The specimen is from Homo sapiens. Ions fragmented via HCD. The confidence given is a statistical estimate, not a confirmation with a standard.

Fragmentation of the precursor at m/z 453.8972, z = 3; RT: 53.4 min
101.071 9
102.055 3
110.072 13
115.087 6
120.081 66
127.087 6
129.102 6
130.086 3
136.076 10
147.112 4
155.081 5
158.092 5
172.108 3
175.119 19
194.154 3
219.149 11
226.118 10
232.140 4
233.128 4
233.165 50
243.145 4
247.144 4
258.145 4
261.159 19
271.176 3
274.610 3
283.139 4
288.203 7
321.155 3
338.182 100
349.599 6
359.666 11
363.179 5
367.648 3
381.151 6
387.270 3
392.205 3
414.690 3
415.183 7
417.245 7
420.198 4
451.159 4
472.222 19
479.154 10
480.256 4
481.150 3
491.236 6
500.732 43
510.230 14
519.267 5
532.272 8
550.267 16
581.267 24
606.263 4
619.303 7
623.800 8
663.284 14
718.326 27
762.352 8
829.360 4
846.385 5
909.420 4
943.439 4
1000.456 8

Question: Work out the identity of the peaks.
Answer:
| m/z | ion |
|---|---|
| 338.182 | y2 |
| 120.081 | F immonium |
| 233.165 | a2 |
| 500.732 | y9^2+ |
| 718.326 | y6 |
| 581.267 | y5 |
| 175.119 | y1 |
| 261.159 | b2 |
| 472.222 | y8^2+ |
| 550.267 | y10^2+ |
| 510.230 | y4 |
| 110.072 | H immonium |
| 219.149 | internal-FV-28 |
| 359.666 | y6^2+ |
| 136.076 | Y immonium |
| 226.118 | internal-PQ |
| 101.071 | Q immonium |
| 623.800 | y11^2+ |
| 1000.456 | y9 |
| 417.245 | b4 |
| 415.183 | y7-17^2+ |
| 491.236 | internal-PQHAG |
| 381.151 | internal-HAGN(deam) |
| 127.087 | internal-GP-28 |
| 846.385 | y7 |
| 158.092 | y1-17 |
| 363.179 | internal-PQH |
| 155.081 | internal-GP |
| 606.263 | internal-PQHAGN(deam) |
| 943.439 | y8 |
| 829.360 | y7-17 |
| 420.198 | internal-GPQH |
| 283.139 | internal-GPQ |
| 247.144 | internal-FV |
| 321.155 | y2-17 |

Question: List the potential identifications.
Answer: IFVGPQHAGN(deam)YR [secure, 99%]